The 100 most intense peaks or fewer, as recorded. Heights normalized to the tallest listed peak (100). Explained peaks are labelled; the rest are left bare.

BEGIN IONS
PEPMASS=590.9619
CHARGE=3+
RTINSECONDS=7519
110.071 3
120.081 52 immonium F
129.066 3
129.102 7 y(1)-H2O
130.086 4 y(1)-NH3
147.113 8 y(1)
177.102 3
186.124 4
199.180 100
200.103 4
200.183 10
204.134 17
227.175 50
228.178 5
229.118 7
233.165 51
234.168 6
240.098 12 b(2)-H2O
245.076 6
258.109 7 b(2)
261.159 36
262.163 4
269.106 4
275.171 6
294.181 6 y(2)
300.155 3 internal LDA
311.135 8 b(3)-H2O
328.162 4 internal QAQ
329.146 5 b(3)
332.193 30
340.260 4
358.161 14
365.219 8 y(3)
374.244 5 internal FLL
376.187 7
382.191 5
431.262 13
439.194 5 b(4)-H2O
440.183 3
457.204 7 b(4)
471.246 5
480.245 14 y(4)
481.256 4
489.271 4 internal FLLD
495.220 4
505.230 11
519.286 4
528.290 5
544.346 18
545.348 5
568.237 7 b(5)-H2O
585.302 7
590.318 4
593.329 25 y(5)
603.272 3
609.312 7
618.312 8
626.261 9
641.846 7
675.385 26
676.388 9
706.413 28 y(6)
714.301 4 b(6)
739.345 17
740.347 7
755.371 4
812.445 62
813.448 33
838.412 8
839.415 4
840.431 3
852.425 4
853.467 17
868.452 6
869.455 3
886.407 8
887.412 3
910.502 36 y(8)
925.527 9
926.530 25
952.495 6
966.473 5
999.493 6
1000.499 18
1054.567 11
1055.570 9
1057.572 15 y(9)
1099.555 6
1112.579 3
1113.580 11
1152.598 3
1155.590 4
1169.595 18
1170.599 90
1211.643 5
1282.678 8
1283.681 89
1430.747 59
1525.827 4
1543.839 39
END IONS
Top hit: EQAQEQFGFLLDAFK
Estimated confidence: firm
Error: +0.8 ppm | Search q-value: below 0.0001 | Source protein: Aspartate--tRNA ligase (aspS, P67014) | Protein positions: 511-525
Likely also present: IILFIDEIHMLVGAGK, 3+, precursor 590.34. Ions: 204.134 y(2); 227.175 b(2); 275.171 y(3); 332.193 y(4); 340.260 b(3); 431.262 y(5); 544.346 y(6); 675.385 y(7); 812.445 y(8); 925.527 y(9); 1054.567 y(10); 1169.595 y(11); 1282.678 y(12)

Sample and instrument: Sample species: Staphylococcus aureus. 100 µg protein reduced (DTT), alkylated (iodoacetamide), trypsin digested, C18 cleaned; 500 ng on 50 cm PepMap C18 nanoLC, 155 min gradient; Orbitrap Fusion Lumos DDA, HCD, MS1 120k, MS2 30k. The digest was prepared with trypsin. The experiment used Orbitrap Fusion Lumos as its mass spectrometer.